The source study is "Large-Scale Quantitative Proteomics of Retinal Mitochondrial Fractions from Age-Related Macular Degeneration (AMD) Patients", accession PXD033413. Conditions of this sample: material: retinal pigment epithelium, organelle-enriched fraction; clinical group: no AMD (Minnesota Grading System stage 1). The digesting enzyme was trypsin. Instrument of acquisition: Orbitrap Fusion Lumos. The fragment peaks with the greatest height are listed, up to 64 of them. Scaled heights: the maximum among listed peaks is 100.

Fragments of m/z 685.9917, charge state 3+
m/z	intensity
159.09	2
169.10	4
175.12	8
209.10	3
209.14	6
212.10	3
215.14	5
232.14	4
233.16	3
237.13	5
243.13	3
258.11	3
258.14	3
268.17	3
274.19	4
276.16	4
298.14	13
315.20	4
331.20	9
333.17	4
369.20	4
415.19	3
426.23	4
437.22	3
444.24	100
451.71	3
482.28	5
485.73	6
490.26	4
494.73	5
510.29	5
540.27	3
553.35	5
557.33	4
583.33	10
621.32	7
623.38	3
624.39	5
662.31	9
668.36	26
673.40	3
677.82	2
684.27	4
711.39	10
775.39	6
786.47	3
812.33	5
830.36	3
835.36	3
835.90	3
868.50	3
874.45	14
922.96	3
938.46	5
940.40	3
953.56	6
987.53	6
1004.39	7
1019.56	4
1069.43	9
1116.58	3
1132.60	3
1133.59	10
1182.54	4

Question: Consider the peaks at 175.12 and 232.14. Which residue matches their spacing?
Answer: The distance between the peaks is 57.02, which fits the residue mass of glycine (G), 57.02.

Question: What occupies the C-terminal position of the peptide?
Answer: R, arginine.

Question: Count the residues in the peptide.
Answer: Length: 17 residues.

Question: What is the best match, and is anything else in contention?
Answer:
  ADC(cam)SHLQQEIYQTLHGR	very strong, 99%

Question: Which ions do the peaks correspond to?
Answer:
874.45  y7+
583.33  y5+
711.39  y6+
662.31  y16+++
1069.43  b9+
175.12  y1+
987.53  y8+
812.33  b7+
482.28  y4+
1182.54  b10+
232.14  y2+
369.20  y3+
684.27  b6+
1116.58  y9+
940.40  b8+